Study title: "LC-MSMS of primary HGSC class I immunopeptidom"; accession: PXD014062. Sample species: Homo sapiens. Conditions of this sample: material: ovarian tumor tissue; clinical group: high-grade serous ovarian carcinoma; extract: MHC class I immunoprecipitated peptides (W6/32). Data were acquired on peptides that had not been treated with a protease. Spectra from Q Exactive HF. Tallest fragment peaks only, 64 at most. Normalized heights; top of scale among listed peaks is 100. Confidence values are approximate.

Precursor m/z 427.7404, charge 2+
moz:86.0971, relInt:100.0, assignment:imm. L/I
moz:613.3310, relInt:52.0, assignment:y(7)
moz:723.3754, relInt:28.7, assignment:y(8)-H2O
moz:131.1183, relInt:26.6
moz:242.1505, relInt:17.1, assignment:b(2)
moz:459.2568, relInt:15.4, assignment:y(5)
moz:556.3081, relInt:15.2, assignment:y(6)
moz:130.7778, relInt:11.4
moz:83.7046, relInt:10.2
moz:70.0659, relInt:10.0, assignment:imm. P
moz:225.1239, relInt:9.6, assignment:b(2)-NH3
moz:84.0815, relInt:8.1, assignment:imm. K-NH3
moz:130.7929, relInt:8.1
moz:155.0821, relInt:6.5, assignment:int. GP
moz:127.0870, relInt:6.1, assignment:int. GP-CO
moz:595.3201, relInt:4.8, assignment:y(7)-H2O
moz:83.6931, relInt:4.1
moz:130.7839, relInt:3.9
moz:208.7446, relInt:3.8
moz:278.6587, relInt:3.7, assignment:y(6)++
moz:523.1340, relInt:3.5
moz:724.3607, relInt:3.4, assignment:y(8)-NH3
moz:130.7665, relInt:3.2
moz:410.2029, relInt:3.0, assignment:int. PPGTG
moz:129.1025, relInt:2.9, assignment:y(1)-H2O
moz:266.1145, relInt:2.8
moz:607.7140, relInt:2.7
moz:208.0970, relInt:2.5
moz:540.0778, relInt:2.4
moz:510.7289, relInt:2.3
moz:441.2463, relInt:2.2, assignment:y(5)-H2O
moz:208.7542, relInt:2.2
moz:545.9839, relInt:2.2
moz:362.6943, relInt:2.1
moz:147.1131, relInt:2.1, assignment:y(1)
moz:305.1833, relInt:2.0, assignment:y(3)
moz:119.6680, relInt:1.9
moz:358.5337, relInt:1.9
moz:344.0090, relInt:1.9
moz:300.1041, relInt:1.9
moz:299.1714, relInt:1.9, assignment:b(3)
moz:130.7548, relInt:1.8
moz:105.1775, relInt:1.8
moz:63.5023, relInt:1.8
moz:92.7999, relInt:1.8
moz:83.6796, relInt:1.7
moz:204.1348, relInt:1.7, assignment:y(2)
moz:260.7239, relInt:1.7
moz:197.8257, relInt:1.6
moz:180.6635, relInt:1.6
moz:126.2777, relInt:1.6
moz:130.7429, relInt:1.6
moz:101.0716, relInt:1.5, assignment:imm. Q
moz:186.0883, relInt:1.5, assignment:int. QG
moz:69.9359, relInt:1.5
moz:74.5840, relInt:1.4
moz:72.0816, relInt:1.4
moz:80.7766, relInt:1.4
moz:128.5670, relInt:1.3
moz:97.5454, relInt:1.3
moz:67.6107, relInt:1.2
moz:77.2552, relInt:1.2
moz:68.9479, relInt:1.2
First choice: IQGPPGTGK
Probability correct: 99%
PTMs: none | Elemental formula: C37H63N11O12 | Theoretical neutral mass: 853.4658 Da | Cleavages seen: 6 of 8 | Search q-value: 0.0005 | Measured neutral mass: 853.466 Da | Residues the ladder does not order: I1-Q2, P5-G6